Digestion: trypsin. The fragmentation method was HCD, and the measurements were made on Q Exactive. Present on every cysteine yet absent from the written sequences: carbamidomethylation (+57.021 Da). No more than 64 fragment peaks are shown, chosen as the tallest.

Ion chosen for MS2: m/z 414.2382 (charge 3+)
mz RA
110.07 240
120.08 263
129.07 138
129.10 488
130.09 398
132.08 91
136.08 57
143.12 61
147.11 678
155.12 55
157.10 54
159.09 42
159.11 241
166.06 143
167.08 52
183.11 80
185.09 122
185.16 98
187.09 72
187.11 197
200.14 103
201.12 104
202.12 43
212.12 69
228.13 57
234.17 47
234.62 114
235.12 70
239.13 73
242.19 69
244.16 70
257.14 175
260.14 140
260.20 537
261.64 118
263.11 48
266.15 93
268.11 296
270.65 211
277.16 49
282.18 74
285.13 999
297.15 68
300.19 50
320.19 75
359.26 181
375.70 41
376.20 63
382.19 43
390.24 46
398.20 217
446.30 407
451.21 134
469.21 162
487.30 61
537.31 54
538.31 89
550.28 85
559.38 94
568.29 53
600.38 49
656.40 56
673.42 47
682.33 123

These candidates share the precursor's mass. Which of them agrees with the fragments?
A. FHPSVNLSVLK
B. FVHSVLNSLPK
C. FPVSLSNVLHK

A

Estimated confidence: firm
Peak identities: imm(H) (110.07), imm(F) (120.08), y1-H2O (129.10), y1-NH3 (130.09), y1 (147.11), int PS-CO (157.10), int SV-CO (159.11), int PS-H2O (167.08), int LS-H2O (183.11), int PS (185.09), int SV (187.11), int NL-CO (200.14), int LS (201.12), int NL (228.13), int HP (235.12), y2-H2O (242.19), a2 (257.14), y2 (260.20), int LSV-H2O (282.18), b2 (285.13), int LSV (300.19), y3 (359.26), b3 (382.19), int PSVN (398.20), y4 (446.30), b4-H2O (451.21), b4 (469.21), y10-H2O++ (538.31), b5-H2O (550.28), y5 (559.38), b5 (568.29), y6-NH3 (656.40), y6 (673.42), b6 (682.33)